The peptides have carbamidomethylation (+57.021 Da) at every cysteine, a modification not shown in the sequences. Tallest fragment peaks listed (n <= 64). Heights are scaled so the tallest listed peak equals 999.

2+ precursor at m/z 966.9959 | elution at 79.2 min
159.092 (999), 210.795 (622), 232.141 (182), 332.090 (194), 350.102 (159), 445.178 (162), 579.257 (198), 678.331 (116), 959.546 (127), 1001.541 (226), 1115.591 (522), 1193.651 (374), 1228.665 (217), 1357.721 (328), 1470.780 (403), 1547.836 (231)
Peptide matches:
1. DM[Oxidation]SLLEINPLIVMTN[Deamidated]GR (95%)
Elemental formula: C82H141N21O28S2
Theoretical neutral mass: 1931.9696 Da
Error: +3.9 ppm
Backbone bonds with an ion: 9 of 16
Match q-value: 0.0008
Protein match: Succinate--CoA ligase [ADP-forming] subunit beta (sucC, Q57AX2)
Organism: Brucella abortus
Observed mass: 1931.977 Da
Order taken from the database: D1-S3, P9-I11, M13-N15, G16-R17
Ions assigned: 1115.591 y10 | 1470.780 y13 | 1357.721 y12 | 1001.541 y9 | 1228.665 y11 | 579.257 y5 | 332.090 b3-H2O | 232.141 y2 | 445.178 b4-H2O | 350.102 b3 | 678.331 y6

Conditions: Species of origin: Brucella abortus. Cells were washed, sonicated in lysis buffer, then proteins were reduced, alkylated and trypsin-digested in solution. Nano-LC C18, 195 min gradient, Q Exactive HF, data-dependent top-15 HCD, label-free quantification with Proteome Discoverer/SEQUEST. Sample details: strain: 104-M; material: cells. Protease: trypsin.